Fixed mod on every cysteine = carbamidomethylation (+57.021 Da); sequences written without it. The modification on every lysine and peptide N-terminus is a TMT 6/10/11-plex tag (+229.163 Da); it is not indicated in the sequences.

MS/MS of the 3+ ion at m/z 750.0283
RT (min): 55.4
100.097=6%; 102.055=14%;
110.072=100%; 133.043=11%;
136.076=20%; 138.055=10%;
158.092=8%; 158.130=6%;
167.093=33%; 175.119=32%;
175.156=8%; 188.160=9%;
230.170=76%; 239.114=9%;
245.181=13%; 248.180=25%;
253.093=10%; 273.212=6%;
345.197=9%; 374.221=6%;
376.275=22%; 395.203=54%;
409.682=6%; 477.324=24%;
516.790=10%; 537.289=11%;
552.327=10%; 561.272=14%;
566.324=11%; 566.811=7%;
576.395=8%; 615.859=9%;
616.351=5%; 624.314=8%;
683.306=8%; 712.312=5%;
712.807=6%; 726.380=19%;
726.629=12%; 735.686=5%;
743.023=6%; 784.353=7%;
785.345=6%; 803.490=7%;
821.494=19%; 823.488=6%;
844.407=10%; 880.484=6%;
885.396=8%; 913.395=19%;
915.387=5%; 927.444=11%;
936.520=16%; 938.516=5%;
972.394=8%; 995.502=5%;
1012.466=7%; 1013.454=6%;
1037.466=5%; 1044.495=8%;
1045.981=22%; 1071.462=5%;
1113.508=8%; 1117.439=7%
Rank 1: DTDNKVVCSCTDGYR, probability 99%
Modified residues: only the fixed ones
Calculated mass: 2247.0666 Da
Precursor error: -1.6 ppm
Explained intensity: 32%
Backbone bonds with an ion: 7 of 14
Taxon: Bos taurus
Stretches of unproven order: T2-D3, N4-K5, C8-D12, G13-Y14
Interpreted peaks: tag ion 230.170 | y3+ 395.203 | y1+ 175.119 | Y immonium 136.076 | b3+ 561.272 | C(cam) immonium 133.043 | b6++ 566.324 | b12++ 927.444 | b5++ 516.790 | y12++ 844.407 | b7++ 615.859 | b1+ 345.197 | y1-NH3+ 158.092 | y9+ 1117.439

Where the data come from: Derived from Bos taurus. Sample details: material: serum. Proteolysis was carried out with trypsin. Instrument used: Q Exactive.